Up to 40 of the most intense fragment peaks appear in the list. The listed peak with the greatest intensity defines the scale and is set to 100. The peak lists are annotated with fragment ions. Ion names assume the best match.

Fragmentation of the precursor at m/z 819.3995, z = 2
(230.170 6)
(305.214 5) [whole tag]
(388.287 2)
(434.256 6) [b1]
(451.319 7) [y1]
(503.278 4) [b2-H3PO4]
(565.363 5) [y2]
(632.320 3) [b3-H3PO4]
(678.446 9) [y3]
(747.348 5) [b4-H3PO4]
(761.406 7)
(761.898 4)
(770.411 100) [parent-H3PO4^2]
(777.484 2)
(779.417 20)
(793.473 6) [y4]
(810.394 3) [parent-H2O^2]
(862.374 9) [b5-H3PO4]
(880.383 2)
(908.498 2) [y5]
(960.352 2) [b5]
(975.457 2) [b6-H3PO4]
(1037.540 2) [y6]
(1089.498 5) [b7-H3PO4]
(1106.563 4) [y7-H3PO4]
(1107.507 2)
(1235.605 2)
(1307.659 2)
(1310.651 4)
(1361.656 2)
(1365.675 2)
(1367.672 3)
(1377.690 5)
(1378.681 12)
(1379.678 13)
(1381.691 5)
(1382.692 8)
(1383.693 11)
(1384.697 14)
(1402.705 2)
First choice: [+304.2071]-ES[+79.9663]EDDLNK[+304.2071] (confidence 99%)
Modifications: a TMTpro tag on the N-terminus, phosphorylation on S2 and a TMTpro tag on K8; Formula: C53[13C]14H111N12[15N]4O28P; Theoretical neutral mass: 1636.7842 Da; Explained intensity: 58%; Cleavages seen: 7 of 7; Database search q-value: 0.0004; Protein match: 17S U2 SnRNP complex component HTATSF1 (HTATSF1, O43719); Residues: 520-527; Precursor neutral mass: 1636.784 Da; Residues whose order the peaks leave open: none

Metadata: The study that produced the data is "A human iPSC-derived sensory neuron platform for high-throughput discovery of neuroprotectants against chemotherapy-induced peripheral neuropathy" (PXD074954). Source organism: Homo sapiens. The sample: run type: fraction series; extract: Fe-NTA phosphopeptide enrichment; fraction: 17. Cleaved with trypsin. Acquisition: HCD on Orbitrap Ascend.